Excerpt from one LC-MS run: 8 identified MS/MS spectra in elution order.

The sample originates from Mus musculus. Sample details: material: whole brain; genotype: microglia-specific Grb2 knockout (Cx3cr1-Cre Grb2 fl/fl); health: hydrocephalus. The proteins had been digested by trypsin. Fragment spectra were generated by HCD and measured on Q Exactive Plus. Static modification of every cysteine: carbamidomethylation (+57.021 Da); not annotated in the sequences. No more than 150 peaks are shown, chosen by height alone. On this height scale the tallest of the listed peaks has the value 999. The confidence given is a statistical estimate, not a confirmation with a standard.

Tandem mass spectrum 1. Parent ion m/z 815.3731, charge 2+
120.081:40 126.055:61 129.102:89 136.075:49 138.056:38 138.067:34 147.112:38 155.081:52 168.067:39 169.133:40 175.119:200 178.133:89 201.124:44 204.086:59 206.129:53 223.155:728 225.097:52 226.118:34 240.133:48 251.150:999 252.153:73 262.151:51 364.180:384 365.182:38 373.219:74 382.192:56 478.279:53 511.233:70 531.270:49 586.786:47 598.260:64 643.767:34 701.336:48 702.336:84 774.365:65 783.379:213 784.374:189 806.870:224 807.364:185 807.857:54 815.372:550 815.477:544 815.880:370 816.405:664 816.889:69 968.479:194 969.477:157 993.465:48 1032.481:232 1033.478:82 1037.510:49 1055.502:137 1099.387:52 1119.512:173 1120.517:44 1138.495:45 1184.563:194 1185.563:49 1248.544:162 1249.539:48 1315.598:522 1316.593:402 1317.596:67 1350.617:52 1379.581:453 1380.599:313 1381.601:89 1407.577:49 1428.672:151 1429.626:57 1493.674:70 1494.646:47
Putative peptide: HLMESPANEM[Oxidation]TPTR, probability 0.90
Mods: oxidation on M10
Precursor error: +1.8 ppm
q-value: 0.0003
Peak labels: [(175.119, "y1"), (223.155, "a2"), (251.150, "b2"), (252.153, "b2 13C"), (364.180, "b3-H2O"), (365.182, "b3-H2O 13C"), (373.219, "y3"), (382.192, "b3"), (511.233, "b4"), (598.260, "b5"), (806.870, "precursor-NH3++"), (815.372, "precursor++"), (815.880, "precursor++ 13C"), (968.479, "y9-CH4SO"), (969.477, "y9-CH4SO 13C"), (1032.481, "y9"), (1033.478, "y9 13C"), (1119.512, "y10"), (1120.517, "y10 13C"), (1248.544, "y11"), (1249.539, "y11 13C"), (1315.598, "y12-CH4SO"), (1316.593, "y12-CH4SO 13C"), (1317.596, "y12-CH4SO 13C2"), (1379.581, "y12"), (1428.672, "y13-CH4SO")]

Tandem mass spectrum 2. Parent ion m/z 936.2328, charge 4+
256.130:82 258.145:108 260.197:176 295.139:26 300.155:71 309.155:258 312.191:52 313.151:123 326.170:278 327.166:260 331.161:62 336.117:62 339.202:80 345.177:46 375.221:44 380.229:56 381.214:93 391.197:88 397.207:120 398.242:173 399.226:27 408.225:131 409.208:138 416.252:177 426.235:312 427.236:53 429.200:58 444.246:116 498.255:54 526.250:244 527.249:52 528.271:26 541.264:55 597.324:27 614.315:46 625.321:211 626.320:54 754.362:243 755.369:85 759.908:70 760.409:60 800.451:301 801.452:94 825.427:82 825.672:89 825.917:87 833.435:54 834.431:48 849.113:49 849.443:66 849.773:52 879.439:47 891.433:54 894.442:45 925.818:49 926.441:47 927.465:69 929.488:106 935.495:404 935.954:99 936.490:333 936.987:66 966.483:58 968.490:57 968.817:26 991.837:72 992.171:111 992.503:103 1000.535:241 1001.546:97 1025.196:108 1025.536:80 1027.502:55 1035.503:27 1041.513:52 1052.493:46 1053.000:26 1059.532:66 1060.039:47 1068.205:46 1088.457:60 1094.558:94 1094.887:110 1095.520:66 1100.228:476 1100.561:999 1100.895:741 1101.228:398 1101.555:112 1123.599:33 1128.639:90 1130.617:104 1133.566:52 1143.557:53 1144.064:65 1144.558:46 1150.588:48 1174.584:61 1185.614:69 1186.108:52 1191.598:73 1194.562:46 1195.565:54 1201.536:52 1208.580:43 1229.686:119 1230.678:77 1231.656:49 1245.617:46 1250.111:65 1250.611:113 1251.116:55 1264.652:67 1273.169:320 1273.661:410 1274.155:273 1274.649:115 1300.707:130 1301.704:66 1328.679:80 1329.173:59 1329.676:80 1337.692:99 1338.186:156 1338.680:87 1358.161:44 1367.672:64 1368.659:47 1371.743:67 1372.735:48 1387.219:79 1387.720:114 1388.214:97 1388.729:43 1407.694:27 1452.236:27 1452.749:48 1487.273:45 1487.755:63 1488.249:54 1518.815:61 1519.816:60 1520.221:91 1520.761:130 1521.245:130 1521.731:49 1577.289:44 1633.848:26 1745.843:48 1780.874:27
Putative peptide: GLSSVPEVAEVEPTTKADQGLDFAATKAEPSQLDIK, probability 0.99
Mods: none
Precursor error: +0.7 ppm
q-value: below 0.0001
Peak labels: [(258.145, "b3"), (260.197, "y2"), (295.139, "int PSQ-H2O"), (300.155, "int EVA"), (313.151, "int PSQ"), (326.170, "int VPE"), (327.166, "b4-H2O"), (345.177, "b4"), (375.221, "y3"), (391.197, "int FAAT"), (397.207, "int PEVA"), (399.226, "int VAEV"), (416.252, "a5"), (426.235, "b5-H2O"), (427.236, "b5-H2O 13C"), (429.200, "int EVAE"), (444.246, "b5"), (526.250, "int PEVAE"), (527.249, "int PEVAE 13C"), (541.264, "int PSQLD"), (614.315, "int PTTKAD"), (625.321, "int PEVAEV"), (626.320, "int PEVAEV 13C"), (759.908, "y14++"), (760.409, "y14++ 13C"), (800.451, "y7"), (801.452, "y7 13C"), (849.113, "y24+++"), (849.443, "y24+++ 13C"), (849.773, "y24+++ 13C2"), (929.488, "y8"), (991.837, "y28+++"), (992.171, "y28+++ 13C"), (992.503, "y28+++ 13C2"), (1000.535, "y9"), (1001.546, "y9 13C"), (1059.532, "y20++"), (1060.039, "y20++ 13C"), (1100.228, "y31+++"), (1100.561, "y31+++ 13C"), (1100.895, "y31+++ 13C2"), (1101.228, "y31+++ 13C3"), (1123.599, "y21++"), (1128.639, "y10"), (1229.686, "y11"), (1264.652, "y24-NH3++"), (1273.169, "y24++"), (1273.661, "y24++ 13C"), (1274.155, "y24++ 13C2"), (1274.649, "y24++ 13C3"), (1300.707, "y12"), (1301.704, "y12 13C"), (1328.679, "y25-H2O++"), (1329.173, "y25-H2O++ 13C"), (1329.676, "y25-H2O++ 13C2"), (1337.692, "y25++"), (1338.186, "y25++ 13C"), (1338.680, "y25++ 13C2"), (1371.743, "y13"), (1372.735, "y13 13C"), (1387.219, "y26++"), (1387.720, "y26++ 13C"), (1388.214, "y26++ 13C2"), (1487.273, "y28++"), (1518.815, "y14"), (1519.816, "y14 13C"), (1633.848, "y15")]

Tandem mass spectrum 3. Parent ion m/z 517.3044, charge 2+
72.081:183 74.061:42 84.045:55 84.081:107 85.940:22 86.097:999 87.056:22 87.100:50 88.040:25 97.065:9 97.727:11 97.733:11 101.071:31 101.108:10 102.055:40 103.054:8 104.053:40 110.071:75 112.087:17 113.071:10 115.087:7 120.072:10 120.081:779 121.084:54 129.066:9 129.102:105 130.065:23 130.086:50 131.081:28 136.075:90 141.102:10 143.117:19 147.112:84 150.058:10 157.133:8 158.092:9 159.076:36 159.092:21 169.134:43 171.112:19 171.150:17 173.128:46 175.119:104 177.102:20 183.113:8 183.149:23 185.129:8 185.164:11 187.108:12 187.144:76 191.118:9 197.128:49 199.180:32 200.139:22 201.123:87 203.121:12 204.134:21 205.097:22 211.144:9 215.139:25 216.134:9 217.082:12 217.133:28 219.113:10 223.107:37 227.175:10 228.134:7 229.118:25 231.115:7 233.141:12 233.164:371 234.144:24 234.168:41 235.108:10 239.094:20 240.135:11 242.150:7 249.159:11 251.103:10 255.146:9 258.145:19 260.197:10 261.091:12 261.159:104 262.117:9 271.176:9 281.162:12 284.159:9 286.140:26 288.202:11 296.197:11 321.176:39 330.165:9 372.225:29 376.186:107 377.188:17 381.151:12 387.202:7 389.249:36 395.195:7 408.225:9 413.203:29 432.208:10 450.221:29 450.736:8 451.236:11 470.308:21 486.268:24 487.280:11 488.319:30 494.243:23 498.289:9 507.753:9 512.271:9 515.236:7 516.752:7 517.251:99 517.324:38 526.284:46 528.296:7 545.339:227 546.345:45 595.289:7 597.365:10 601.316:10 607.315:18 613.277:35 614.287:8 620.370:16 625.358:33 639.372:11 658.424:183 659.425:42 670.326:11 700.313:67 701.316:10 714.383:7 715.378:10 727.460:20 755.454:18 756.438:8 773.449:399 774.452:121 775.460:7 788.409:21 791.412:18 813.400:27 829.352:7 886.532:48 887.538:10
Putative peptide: FLDLGVTLR, probability 0.99
Mods: none
Precursor error: -2.4 ppm
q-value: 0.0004
Peak labels: [(72.081, "immonium V"), (74.061, "immonium T"), (86.097, "immonium L/I"), (87.100, "immonium L/I 13C"), (88.040, "immonium D"), (112.087, "immonium R-NH3"), (120.081, "immonium F"), (121.084, "immonium F 13C"), (143.117, "int LG-CO"), (158.092, "y1-NH3"), (171.112, "int LG"), (173.128, "int VT-CO"), (175.119, "y1"), (183.113, "int VT-H2O"), (187.144, "int TL-CO"), (197.128, "int TL-H2O"), (201.123, "int VT"), (215.139, "int TL"), (229.118, "int LD"), (233.164, "a2"), (234.168, "a2 13C"), (240.135, "int GVT-H2O"), (258.145, "int GVT"), (261.159, "b2"), (271.176, "y2-NH3"), (286.140, "int DLG"), (288.202, "y2"), (372.225, "y3-NH3"), (376.186, "b3"), (377.188, "b3 13C"), (389.249, "y3"), (470.308, "y4-H2O"), (488.319, "y4"), (545.339, "y5"), (546.345, "y5 13C"), (658.424, "y6"), (659.425, "y6 13C"), (773.449, "y7"), (774.452, "y7 13C"), (775.460, "y7 13C2"), (886.532, "y8"), (887.538, "y8 13C")]

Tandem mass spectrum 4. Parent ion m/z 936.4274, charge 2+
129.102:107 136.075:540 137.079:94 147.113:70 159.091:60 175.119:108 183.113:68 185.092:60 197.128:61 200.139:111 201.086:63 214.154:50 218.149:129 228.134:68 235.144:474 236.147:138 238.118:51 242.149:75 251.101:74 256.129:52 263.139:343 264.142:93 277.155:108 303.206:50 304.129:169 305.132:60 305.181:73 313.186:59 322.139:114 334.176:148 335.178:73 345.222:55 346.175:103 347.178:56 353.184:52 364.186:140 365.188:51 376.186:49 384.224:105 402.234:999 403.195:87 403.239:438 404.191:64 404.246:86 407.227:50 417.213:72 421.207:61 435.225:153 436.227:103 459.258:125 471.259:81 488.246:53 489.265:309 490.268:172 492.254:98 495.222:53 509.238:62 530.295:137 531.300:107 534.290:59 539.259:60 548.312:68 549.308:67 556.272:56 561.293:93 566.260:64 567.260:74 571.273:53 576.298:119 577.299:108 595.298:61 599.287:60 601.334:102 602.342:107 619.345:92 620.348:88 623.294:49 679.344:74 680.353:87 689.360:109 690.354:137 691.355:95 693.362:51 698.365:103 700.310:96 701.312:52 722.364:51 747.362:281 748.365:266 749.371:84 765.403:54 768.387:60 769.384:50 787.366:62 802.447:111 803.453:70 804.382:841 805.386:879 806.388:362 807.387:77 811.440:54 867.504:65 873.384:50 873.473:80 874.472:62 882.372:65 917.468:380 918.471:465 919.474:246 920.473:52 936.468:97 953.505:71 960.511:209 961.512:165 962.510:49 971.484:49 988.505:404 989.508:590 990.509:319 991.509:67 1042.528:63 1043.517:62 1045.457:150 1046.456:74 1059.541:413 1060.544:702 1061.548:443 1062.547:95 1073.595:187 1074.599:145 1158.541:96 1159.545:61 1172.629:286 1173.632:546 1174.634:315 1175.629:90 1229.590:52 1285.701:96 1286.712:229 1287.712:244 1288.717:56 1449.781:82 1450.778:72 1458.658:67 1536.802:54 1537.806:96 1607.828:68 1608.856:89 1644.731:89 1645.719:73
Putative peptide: QVWDNALYCVMGPYR, probability 0.90
Mods: only the fixed ones
Precursor error: -4.9 ppm
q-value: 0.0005
Peak labels: [(136.075, "immonium Y"), (137.079, "immonium Y 13C"), (159.091, "immonium W"), (175.119, "y1"), (200.139, "a2"), (228.134, "b2"), (492.254, "y4"), (623.294, "y5"), (722.364, "y6"), (1045.457, "y8"), (1046.456, "y8 13C"), (1158.541, "y9"), (1159.545, "y9 13C"), (1229.590, "y10"), (1458.658, "y12"), (1644.731, "y13")]

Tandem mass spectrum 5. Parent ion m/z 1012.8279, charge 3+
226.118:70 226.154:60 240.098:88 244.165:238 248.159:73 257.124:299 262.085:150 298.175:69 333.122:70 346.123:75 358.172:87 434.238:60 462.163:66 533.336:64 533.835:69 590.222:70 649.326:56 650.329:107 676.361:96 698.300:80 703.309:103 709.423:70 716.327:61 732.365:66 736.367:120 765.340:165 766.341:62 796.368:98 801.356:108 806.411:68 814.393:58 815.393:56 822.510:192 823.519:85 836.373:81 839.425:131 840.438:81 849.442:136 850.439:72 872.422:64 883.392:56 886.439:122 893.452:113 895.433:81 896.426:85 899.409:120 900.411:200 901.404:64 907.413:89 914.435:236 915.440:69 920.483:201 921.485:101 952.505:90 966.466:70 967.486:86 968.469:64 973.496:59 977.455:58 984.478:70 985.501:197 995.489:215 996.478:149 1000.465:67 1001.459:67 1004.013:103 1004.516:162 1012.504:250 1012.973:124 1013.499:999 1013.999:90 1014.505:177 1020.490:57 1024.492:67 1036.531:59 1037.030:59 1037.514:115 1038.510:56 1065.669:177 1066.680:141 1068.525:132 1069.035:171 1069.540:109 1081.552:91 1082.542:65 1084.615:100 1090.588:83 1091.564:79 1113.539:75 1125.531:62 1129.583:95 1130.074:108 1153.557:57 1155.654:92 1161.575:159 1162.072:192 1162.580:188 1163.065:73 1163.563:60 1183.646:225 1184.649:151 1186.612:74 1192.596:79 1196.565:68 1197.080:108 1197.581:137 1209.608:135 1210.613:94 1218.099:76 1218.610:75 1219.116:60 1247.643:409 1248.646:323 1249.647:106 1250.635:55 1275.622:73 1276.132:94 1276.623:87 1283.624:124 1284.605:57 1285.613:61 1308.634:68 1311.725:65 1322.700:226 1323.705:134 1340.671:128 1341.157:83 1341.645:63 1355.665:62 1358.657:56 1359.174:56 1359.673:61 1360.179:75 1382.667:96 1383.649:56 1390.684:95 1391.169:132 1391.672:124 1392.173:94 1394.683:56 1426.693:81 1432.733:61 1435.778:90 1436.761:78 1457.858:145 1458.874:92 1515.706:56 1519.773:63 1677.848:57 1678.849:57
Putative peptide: NAATEDLWESLESASGKPIAAVM[Oxidation]NTWTK, probability 0.99
Mods: oxidation on M23
Precursor error: +2.4 ppm
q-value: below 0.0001
Peak labels: [(240.098, "b3-NH3"), (248.159, "y2"), (257.124, "b3"), (346.123, "int TED"), (358.172, "b4"), (434.238, "y3"), (649.326, "y5"), (698.300, "b7-NH3"), (732.365, "y6-CH4SO"), (796.368, "y6"), (839.425, "y16++"), (883.392, "b8-H2O"), (895.433, "y7"), (966.466, "y8"), (995.489, "y19-NH3++"), (1000.465, "b19++"), (1004.013, "y19++"), (1004.516, "y19++ 13C"), (1020.490, "y9-NH3"), (1036.531, "y20-CH4SO++"), (1037.030, "y20-CH4SO++ 13C"), (1037.514, "y9"), (1038.510, "y9 13C"), (1068.525, "y20++"), (1069.035, "y20++ 13C"), (1069.540, "y20++ 13C2"), (1161.575, "y21++"), (1162.072, "y21++ 13C"), (1162.580, "y21++ 13C2"), (1183.646, "y11-CH4SO"), (1184.649, "y11-CH4SO 13C"), (1209.608, "y22-NH3++"), (1218.099, "y22++"), (1218.610, "y22++ 13C"), (1219.116, "y22++ 13C2"), (1247.643, "y11"), (1248.646, "y11 13C"), (1249.647, "y11 13C2"), (1275.622, "y23++"), (1276.132, "y23++ 13C"), (1276.623, "y23++ 13C2"), (1390.684, "y25++"), (1432.733, "y13"), (1519.773, "y14"), (1677.848, "y16"), (1678.849, "y16 13C")]

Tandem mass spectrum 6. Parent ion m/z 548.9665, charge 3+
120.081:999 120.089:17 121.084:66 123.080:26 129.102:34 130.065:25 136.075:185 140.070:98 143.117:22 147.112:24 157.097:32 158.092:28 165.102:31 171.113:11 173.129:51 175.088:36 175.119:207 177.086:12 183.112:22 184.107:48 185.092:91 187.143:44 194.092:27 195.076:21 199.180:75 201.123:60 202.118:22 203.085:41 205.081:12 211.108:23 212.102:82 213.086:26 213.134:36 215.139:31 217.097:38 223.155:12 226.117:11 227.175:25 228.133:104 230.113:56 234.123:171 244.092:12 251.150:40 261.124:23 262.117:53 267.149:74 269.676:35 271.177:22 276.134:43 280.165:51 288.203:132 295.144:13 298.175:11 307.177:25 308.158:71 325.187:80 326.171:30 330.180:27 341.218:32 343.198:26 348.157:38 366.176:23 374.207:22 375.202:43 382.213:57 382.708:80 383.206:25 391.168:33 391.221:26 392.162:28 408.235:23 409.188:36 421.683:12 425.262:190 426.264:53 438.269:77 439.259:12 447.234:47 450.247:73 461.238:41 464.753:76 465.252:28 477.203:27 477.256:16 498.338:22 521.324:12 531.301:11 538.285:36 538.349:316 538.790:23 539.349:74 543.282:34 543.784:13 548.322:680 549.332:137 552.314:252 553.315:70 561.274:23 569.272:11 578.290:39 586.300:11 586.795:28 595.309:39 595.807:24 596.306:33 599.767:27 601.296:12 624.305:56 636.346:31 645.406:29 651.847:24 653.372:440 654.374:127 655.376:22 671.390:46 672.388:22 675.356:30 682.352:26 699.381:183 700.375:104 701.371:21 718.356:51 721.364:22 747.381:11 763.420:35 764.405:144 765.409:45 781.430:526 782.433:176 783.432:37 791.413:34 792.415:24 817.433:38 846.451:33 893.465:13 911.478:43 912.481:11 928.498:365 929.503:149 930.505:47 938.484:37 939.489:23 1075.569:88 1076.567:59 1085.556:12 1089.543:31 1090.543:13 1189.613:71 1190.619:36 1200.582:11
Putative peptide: QTLLNFFQDLHIR, probability 0.99
Mods: none
Precursor error: -0.4 ppm
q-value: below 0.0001
Peak labels: [(120.081, "immonium F"), (121.084, "immonium F 13C"), (158.092, "y1-NH3"), (175.119, "y1"), (187.143, "int TL-CO"), (199.180, "int LL-CO"), (202.118, "a2"), (212.102, "b2-H2O"), (213.086, "b2-NH3"), (213.134, "y3++"), (215.139, "int TL"), (223.155, "int LH-CO"), (227.175, "int LL"), (228.133, "int LN"), (230.113, "b2"), (234.123, "int NF-CO"), (244.092, "int QD"), (251.150, "int LH"), (262.117, "int NF"), (267.149, "int FF-CO"), (269.676, "y4++"), (271.177, "y2-NH3"), (276.134, "int FQ"), (288.203, "y2"), (295.144, "int FF"), (325.187, "b3-H2O"), (326.171, "b3-NH3"), (341.218, "int LLN"), (343.198, "b3"), (366.176, "int DLH"), (375.202, "int LNF"), (382.213, "y6-H2O++"), (382.708, "y6-NH3++"), (383.206, "y6-NH3++ 13C"), (391.221, "y6++"), (408.235, "y3-NH3"), (409.188, "int NFF"), (425.262, "y3"), (426.264, "y3 13C"), (438.269, "b4-H2O"), (439.259, "b4-NH3"), (464.753, "y7++"), (465.252, "y7++ 13C"), (521.324, "y4-NH3"), (538.285, "y8++"), (538.349, "y4"), (538.790, "y8++ 13C"), (539.349, "y4 13C"), (552.314, "b5-H2O"), (553.315, "b5-H2O 13C"), (586.300, "y9-H2O++"), (586.795, "y9-NH3++"), (595.309, "y9++"), (595.807, "y9++ 13C"), (596.306, "y9++ 13C2"), (636.346, "y5-NH3"), (651.847, "y10++"), (653.372, "y5"), (654.374, "y5 13C"), (655.376, "y5 13C2"), (699.381, "b6-H2O"), (763.420, "y6-H2O"), (764.405, "y6-NH3"), (765.409, "y6-NH3 13C"), (781.430, "y6"), (782.433, "y6 13C"), (783.432, "y6 13C2"), (846.451, "b7-H2O"), (911.478, "y7-NH3"), (912.481, "y7-NH3 13C"), (928.498, "y7"), (929.503, "y7 13C"), (930.505, "y7 13C2"), (1075.569, "y8"), (1076.567, "y8 13C"), (1089.543, "b9-H2O"), (1090.543, "b9-H2O 13C"), (1189.613, "y9"), (1190.619, "y9 13C")]

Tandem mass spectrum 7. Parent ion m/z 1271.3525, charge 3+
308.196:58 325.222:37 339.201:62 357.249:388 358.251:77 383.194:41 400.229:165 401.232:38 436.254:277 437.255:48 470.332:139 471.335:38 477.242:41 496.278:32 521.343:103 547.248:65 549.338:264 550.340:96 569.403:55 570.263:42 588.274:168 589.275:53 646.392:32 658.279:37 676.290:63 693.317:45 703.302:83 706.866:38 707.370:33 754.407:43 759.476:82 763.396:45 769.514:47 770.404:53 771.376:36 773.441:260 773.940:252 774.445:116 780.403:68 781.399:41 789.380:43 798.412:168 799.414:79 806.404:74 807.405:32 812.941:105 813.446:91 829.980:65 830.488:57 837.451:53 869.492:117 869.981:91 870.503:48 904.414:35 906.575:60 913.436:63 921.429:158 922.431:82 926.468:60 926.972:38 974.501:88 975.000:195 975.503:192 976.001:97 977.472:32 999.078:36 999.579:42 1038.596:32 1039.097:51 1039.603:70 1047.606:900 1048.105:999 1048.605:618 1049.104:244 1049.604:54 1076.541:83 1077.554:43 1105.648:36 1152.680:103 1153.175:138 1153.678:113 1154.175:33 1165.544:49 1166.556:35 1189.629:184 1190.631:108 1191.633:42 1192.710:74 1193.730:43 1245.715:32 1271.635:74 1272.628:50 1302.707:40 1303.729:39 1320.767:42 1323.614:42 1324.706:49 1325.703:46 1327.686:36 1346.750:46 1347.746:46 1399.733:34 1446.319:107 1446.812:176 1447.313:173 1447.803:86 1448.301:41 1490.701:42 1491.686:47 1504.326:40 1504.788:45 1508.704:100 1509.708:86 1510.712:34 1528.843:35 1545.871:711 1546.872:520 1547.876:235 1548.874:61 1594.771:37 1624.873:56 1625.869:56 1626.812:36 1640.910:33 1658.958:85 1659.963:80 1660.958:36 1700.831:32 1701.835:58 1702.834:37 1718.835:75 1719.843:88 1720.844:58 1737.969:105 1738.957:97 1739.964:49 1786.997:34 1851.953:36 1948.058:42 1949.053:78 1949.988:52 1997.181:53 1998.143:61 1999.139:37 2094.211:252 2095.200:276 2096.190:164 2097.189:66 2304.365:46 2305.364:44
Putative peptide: LSSSFGNLDPFGTGQPLPPLQIPQQSAQHSIVLPLK, probability 0.99
Mods: none
Precursor error: +1.3 ppm
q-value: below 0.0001
Peak labels: [(308.196, "int PLP"), (339.201, "int QPL"), (357.249, "y3"), (358.251, "y3 13C"), (436.254, "int QPLP"), (437.255, "int QPLP 13C"), (470.332, "y4"), (471.335, "y4 13C"), (549.338, "int PPLQI"), (550.340, "int PPLQI 13C"), (569.403, "y5"), (588.274, "int PFGTGQ"), (589.275, "int PFGTGQ 13C"), (646.392, "int PLPPLQ"), (676.290, "b7-NH3"), (693.317, "b7"), (769.514, "y7"), (773.441, "y14++"), (773.940, "y14++ 13C"), (774.445, "y14++ 13C2"), (789.380, "b8-NH3"), (806.404, "b8"), (807.405, "b8 13C"), (829.980, "y15++"), (830.488, "y15++ 13C"), (904.414, "b9-NH3"), (906.575, "y8"), (921.429, "b9"), (922.431, "b9 13C"), (999.078, "y18++"), (999.579, "y18++ 13C"), (1038.596, "y19-H2O++"), (1039.097, "y19-NH3++"), (1039.603, "y19-NH3++ 13C"), (1047.606, "y19++"), (1048.105, "y19++ 13C"), (1048.605, "y19++ 13C2"), (1049.104, "y19++ 13C3"), (1152.680, "y21++"), (1153.175, "y21++ 13C"), (1153.678, "y21++ 13C2"), (1154.175, "y21++ 13C3"), (1165.544, "b11"), (1166.556, "b11 13C"), (1192.710, "y11"), (1303.729, "y12-NH3"), (1320.767, "y12"), (1323.614, "b13"), (1446.319, "y27++"), (1446.812, "y27++ 13C"), (1447.313, "y27++ 13C2"), (1447.803, "y27++ 13C3"), (1490.701, "b15-H2O"), (1491.686, "b15-NH3"), (1508.704, "b15"), (1509.708, "b15 13C"), (1510.712, "b15 13C2"), (1528.843, "y14-NH3"), (1545.871, "y14"), (1546.872, "y14 13C"), (1547.876, "y14 13C2"), (1548.874, "y14 13C3"), (1658.958, "y15"), (1659.963, "y15 13C"), (1660.958, "y15 13C2"), (1700.831, "b17-H2O"), (1701.835, "b17-NH3"), (1702.834, "b17-NH3 13C"), (1718.835, "b17"), (1719.843, "b17 13C"), (1720.844, "b17 13C2"), (1786.997, "y16"), (1997.181, "y18"), (2094.211, "y19"), (2095.200, "y19 13C"), (2096.190, "y19 13C2"), (2097.189, "y19 13C3"), (2304.365, "y21"), (2305.364, "y21 13C")]

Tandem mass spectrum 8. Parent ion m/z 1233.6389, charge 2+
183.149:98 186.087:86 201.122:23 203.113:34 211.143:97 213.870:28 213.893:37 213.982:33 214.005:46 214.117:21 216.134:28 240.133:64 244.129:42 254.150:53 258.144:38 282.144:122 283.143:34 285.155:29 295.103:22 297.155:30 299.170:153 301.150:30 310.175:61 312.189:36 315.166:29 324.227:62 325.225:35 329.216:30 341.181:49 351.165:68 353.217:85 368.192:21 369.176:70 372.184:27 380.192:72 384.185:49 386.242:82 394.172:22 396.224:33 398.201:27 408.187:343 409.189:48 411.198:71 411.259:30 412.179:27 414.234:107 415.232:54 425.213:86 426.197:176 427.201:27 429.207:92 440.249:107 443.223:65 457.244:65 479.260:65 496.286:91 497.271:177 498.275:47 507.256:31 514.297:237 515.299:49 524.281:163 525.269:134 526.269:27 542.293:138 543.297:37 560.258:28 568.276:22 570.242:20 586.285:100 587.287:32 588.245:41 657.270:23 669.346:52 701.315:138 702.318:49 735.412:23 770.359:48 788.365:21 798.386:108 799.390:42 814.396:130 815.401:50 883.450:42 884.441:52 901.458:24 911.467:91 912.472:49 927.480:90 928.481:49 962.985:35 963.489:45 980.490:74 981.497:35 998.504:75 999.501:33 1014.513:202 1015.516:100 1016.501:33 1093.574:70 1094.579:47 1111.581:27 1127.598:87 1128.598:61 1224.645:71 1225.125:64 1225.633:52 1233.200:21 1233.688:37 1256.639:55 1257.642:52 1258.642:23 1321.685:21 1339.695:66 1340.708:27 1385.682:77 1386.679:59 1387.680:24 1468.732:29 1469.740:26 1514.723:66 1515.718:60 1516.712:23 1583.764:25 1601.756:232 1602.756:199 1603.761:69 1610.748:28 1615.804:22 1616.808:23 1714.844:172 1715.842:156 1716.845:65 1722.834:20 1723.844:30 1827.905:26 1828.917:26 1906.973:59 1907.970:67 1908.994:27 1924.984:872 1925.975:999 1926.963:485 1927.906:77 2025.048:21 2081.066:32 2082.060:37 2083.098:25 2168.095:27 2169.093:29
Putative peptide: QGLSGVPILSEEELSLLDEFYK, probability 0.99
Mods: none
Precursor error: +2.2 ppm
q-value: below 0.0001
Peak labels: [(183.149, "int PI-CO"), (186.087, "b2"), (201.122, "int LS"), (211.143, "int PI"), (240.133, "int GLS-H2O"), (244.129, "int SGV"), (254.150, "int GVP"), (258.144, "int GLS"), (282.144, "b3-NH3"), (299.170, "b3"), (310.175, "y2"), (315.166, "int GLSG"), (324.227, "int PIL"), (341.181, "int SGVP"), (368.192, "b4-H2O"), (369.176, "b4-NH3"), (411.259, "int PILS"), (415.232, "a5"), (425.213, "b5-H2O"), (426.197, "b5-NH3"), (427.201, "b5-NH3 13C"), (443.223, "b5"), (457.244, "y3"), (514.297, "a6"), (515.299, "a6 13C"), (524.281, "b6-H2O"), (525.269, "b6-NH3"), (526.269, "b6-NH3 13C"), (542.293, "b6"), (543.297, "b6 13C"), (568.276, "y4-H2O"), (586.285, "y4"), (587.287, "y4 13C"), (669.346, "int PILSEE"), (701.315, "y5"), (702.318, "y5 13C"), (814.396, "y6"), (815.401, "y6 13C"), (927.480, "y7"), (928.481, "y7 13C"), (962.985, "y16++"), (963.489, "y16++ 13C"), (1014.513, "y8"), (1015.516, "y8 13C"), (1127.598, "y9"), (1128.598, "y9 13C"), (1225.125, "precursor-NH3++"), (1225.633, "precursor-NH3++ 13C"), (1256.639, "y10"), (1257.642, "y10 13C"), (1258.642, "y10 13C2"), (1385.682, "y11"), (1386.679, "y11 13C"), (1387.680, "y11 13C2"), (1514.723, "y12"), (1515.718, "y12 13C"), (1516.712, "y12 13C2"), (1601.756, "y13"), (1602.756, "y13 13C"), (1603.761, "y13 13C2"), (1714.844, "y14"), (1715.842, "y14 13C"), (1716.845, "y14 13C2"), (1906.973, "y16-H2O"), (1907.970, "y16-H2O 13C"), (1924.984, "y16"), (1925.975, "y16 13C"), (1926.963, "y16 13C2"), (2081.066, "y18"), (2082.060, "y18 13C"), (2168.095, "y19"), (2169.093, "y19 13C")]